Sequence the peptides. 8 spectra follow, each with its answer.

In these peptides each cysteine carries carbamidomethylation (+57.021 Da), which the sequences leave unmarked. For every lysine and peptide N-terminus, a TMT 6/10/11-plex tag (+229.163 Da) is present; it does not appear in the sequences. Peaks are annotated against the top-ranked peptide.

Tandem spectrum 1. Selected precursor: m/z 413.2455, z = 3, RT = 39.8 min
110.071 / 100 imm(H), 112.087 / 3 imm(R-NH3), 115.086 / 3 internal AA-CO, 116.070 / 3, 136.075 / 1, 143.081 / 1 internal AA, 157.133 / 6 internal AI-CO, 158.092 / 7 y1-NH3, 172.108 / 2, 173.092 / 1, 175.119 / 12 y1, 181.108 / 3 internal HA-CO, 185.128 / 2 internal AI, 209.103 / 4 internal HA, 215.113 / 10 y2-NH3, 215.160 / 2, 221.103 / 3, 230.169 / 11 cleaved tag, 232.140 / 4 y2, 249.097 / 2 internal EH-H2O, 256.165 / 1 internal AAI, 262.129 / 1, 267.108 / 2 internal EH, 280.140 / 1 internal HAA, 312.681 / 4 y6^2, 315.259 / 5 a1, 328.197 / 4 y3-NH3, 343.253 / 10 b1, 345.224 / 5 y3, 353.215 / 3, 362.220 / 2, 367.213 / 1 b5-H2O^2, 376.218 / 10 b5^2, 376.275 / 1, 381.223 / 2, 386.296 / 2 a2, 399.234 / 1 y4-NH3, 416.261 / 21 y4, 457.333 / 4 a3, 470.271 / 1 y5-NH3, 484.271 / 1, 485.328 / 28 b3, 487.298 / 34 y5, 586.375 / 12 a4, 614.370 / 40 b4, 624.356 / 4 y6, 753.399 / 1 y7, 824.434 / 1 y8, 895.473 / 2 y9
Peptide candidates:
1. IAAEHAAIGR (99%)
Formula: C51[13C]4H93N16[15N]O15 | Calculated monoisotopic mass: 1236.7142 Da | Precursor error: +0.4 ppm | Cleavages seen: 9 of 9 | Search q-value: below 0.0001

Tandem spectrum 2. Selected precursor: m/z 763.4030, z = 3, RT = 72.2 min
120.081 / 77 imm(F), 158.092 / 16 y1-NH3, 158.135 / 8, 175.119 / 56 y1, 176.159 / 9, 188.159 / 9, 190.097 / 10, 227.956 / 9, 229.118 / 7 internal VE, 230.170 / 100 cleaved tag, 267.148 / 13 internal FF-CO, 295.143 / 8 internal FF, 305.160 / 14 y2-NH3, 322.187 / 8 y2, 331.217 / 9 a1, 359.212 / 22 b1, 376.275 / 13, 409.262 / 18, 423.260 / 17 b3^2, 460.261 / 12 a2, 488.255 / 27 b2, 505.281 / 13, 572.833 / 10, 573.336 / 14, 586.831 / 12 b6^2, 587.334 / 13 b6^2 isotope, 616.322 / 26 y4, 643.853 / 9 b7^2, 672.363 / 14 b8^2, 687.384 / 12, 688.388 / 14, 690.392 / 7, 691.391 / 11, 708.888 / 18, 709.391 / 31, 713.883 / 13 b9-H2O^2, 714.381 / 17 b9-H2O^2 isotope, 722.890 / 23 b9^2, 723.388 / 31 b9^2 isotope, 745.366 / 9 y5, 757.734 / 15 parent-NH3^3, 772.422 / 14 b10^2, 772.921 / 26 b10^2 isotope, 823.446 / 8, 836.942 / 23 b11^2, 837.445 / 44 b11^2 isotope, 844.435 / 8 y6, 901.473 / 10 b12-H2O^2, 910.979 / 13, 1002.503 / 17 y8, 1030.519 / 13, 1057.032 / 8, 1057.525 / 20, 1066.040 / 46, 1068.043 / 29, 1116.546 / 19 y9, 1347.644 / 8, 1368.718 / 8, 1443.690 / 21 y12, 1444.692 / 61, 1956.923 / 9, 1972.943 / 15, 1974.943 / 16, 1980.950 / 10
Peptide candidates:
1. EEKPTENGTVEFFFR (99%)
Formula: C99[13C]8H160N22[15N]2O31 | Calculated monoisotopic mass: 2287.1890 Da | Precursor error: -0.8 ppm | Cleavages seen: 11 of 14 | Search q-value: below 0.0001

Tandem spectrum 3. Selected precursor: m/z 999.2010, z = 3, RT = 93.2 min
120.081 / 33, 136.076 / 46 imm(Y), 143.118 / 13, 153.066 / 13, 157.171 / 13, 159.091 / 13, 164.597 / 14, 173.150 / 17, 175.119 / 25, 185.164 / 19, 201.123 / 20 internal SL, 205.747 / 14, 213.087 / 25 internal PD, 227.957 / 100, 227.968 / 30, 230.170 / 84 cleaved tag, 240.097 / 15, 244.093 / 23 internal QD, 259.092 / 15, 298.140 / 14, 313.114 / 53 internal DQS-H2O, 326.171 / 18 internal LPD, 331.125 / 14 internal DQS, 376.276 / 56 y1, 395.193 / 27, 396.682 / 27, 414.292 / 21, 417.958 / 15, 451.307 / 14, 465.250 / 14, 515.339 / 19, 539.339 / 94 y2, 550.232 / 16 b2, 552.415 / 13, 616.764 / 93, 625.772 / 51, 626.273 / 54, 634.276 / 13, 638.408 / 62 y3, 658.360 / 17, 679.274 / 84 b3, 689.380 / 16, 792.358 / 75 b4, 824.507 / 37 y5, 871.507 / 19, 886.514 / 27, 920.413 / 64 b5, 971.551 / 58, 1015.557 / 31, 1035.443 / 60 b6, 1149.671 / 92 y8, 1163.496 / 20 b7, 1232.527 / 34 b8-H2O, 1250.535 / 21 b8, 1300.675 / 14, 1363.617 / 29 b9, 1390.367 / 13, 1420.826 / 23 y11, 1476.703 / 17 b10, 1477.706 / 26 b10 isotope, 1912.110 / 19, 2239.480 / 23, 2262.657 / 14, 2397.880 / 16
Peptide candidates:
1. CCELQDQSLLVGTLPDLSVVYK (99%)
Formula: C126[13C]8H221N29[15N]2O41S2 | Calculated monoisotopic mass: 2994.5812 Da | Precursor error: -0.0 ppm | Cleavages seen: 15 of 21 | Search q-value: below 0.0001

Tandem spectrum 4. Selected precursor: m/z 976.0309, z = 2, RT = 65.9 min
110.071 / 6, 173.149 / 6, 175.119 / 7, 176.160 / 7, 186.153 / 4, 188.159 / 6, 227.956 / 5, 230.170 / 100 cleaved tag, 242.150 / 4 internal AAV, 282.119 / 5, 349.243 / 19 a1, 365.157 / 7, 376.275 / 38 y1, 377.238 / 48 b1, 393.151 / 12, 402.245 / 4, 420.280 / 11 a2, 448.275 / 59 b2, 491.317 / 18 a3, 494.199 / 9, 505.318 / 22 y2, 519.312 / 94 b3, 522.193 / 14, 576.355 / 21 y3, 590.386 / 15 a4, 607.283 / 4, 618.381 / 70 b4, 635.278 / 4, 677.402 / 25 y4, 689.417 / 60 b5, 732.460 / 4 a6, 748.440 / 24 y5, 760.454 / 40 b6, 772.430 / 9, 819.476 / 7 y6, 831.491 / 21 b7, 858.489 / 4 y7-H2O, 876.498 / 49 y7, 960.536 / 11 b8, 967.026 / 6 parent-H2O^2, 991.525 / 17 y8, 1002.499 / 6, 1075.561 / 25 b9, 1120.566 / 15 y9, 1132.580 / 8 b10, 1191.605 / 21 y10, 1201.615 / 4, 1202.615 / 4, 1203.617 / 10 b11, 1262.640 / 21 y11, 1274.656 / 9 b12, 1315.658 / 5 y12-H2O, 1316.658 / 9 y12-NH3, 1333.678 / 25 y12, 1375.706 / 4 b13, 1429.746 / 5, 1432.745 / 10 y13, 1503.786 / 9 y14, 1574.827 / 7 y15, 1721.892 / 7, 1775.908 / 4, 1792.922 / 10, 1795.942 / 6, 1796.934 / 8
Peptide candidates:
1. FAAVAAAEDGAATAEK (99%)
Formula: C80[13C]8H141N19[15N]2O28 | Calculated monoisotopic mass: 1950.0464 Da | Precursor error: +0.4 ppm | Cleavages seen: 15 of 15 | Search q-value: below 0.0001

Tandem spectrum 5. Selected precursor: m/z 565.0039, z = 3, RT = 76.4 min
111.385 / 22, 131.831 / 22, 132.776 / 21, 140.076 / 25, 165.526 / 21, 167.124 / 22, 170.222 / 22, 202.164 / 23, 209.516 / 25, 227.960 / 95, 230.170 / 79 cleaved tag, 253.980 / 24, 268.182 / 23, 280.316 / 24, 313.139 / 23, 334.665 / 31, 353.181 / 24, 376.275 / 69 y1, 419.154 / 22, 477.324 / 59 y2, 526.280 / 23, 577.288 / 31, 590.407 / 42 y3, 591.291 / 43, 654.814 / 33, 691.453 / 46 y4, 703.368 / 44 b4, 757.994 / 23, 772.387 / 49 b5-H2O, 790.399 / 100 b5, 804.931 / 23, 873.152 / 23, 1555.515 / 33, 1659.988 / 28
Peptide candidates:
1. CIAESVITLTK (99%)
Formula: C69[13C]8H135N15[15N]2O22S | Calculated monoisotopic mass: 1691.9897 Da | Precursor error: +0.1 ppm | Cleavages seen: 6 of 10 | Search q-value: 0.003

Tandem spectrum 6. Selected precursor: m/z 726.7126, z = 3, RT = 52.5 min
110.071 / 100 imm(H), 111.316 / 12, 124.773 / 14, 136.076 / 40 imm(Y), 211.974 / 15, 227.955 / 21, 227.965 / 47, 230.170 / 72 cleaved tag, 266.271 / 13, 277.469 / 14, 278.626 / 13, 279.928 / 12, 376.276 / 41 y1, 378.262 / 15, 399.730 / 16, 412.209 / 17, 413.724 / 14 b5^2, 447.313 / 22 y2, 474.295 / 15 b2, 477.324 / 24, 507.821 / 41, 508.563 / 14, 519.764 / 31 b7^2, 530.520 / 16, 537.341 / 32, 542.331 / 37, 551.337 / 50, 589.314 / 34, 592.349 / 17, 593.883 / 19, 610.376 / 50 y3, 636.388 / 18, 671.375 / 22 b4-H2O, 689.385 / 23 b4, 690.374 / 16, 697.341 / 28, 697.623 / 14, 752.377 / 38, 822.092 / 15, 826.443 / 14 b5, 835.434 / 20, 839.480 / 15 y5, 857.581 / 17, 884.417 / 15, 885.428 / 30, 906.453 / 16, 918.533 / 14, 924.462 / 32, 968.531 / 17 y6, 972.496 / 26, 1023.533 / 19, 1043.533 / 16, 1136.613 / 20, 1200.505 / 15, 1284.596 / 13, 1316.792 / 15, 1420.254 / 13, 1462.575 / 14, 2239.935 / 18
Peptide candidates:
1. LMQSHPDTAEQTYAK (99%)
Formula: C89[13C]8H154N22[15N]2O30S | Calculated monoisotopic mass: 2177.1192 Da | Precursor error: -1.5 ppm | Cleavages seen: 9 of 14 | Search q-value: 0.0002

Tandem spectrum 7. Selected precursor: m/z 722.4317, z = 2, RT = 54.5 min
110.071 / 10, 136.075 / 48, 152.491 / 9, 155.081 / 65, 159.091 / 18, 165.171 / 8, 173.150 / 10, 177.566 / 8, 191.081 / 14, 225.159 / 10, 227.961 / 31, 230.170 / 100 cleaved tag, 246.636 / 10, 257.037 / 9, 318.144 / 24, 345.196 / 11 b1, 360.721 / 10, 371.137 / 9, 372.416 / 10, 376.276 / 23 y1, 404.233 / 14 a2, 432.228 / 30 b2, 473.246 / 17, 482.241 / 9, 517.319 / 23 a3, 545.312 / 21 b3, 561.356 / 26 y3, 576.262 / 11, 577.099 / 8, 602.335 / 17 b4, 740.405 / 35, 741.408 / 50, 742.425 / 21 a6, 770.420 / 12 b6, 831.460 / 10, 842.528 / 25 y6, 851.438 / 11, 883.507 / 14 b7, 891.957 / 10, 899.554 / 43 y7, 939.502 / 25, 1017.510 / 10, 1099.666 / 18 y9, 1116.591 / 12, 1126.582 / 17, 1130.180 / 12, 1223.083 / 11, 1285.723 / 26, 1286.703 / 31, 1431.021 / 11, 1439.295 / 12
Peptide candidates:
1. DSIGPALQGK (99%)
Formula: C58[13C]8H112N14[15N]2O19 | Calculated monoisotopic mass: 1442.8499 Da | Precursor error: -0.7 ppm | Cleavages seen: 7 of 9 | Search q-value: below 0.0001

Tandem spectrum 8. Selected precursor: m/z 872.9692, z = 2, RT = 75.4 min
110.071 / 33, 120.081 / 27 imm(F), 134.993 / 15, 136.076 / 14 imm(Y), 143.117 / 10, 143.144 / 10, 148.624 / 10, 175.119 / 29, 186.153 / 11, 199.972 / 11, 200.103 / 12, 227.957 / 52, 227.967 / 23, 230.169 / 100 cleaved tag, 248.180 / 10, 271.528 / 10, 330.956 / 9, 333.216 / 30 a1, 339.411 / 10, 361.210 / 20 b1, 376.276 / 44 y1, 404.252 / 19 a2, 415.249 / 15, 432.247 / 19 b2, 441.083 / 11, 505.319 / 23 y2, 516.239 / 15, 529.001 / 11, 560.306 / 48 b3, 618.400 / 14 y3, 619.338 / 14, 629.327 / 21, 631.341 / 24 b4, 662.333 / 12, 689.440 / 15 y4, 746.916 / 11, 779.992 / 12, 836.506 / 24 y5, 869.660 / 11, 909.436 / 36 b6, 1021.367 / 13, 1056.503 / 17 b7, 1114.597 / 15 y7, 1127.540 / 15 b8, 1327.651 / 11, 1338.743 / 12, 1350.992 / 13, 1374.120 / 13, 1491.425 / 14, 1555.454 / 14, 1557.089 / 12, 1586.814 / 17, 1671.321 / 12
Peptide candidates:
1. MAQAYDFALEK (99%)
Formula: C74[13C]8H127N15[15N]2O22S | Calculated monoisotopic mass: 1743.9271 Da | Precursor error: -1.9 ppm | Cleavages seen: 9 of 10 | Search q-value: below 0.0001

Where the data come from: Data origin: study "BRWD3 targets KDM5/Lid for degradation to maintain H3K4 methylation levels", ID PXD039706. Taxon: Drosophila melanogaster. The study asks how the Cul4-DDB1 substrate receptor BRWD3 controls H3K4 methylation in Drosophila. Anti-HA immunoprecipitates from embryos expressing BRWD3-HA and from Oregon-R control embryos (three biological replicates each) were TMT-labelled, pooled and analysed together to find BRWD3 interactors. 18-24 h embryos lysed in NP40 buffer; anti-HA magnetic bead IP; methanol/chloroform precipitation, trypsin digestion, TMT10plex labelling, pooled; MudPIT (C18/SCX) nanoLC-MS/MS with data-dependent HCD on Orbitrap. Experimental condition: material: embryos; time: 18-24 h after egg laying; extract: anti-HA immunoprecipitation; mixed conditions: BRWD3-HA IP and Oregon-R control IP, 3 replicates each. Digestion was done with trypsin. Spectra from Orbitrap Fusion, fragmentation method HCD.